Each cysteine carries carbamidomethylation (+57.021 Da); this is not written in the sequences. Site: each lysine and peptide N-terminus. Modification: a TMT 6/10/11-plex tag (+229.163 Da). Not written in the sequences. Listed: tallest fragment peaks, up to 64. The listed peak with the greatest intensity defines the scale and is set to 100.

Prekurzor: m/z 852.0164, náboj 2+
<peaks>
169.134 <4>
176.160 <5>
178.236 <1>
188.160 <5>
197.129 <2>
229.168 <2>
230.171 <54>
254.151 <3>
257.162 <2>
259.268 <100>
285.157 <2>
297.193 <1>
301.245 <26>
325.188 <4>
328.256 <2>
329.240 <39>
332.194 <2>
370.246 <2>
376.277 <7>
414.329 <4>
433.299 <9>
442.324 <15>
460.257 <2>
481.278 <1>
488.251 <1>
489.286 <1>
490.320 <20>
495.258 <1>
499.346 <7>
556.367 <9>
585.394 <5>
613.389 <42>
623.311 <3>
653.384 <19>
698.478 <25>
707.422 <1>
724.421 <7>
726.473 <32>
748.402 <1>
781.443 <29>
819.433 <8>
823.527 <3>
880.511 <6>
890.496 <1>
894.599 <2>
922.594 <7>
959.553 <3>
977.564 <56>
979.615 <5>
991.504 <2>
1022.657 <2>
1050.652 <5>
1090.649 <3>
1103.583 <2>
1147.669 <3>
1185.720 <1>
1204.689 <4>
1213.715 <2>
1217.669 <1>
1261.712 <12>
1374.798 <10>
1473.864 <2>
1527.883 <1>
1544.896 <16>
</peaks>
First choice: VIGGGLPVGAYGGK
Assignment confidence: near certain
Chemical formula: C73[13C]8H133N17[15N]2O20 | Theoretical neutral mass: 1702.0183 Da | Matched intensity: 74% | Bond coverage: 13 of 13 | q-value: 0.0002 | From protein: Glutamate-1-semialdehyde 2,1-aminomutase (hemL, P30949) | Taxon: Bacillus subtilis | Observed mass: 1702.018 Da
Ions assigned:
ion	m/z
y1	376.277
y2	433.299
y3	490.320
y4	653.384
y5	724.421
y6	781.443
y7	880.511
y8	977.564
y8²⁺	489.286
y9	1090.649
y10	1147.669
y11	1204.689
y12	1261.712
y13	1374.798
b1	329.240
b2	442.324
b3	499.346
b4	556.367
b5	613.389
b6	726.473
b7	823.527
b8	922.594
b9	979.615
b10	1050.652
b11	1213.715
a1	301.245
a2	414.329
a5	585.394
a6	698.478
a8	894.599
a10	1022.657
a11	1185.720
PV-CO internal	169.134
PV internal	197.129
PVG internal	254.151
IGGG internal	285.157
GGLP internal	325.188
PVGAY internal	488.251
tag ion	230.171

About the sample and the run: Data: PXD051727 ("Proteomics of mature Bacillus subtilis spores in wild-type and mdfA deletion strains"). The sample was taken from Bacillus subtilis PY79. Sample conditions: strain: PY79; material: mature spores; extract: high pH reversed-phase peptide fraction; fraction: 7. The proteins had been digested by trypsin. Acquisition was done on Orbitrap Fusion.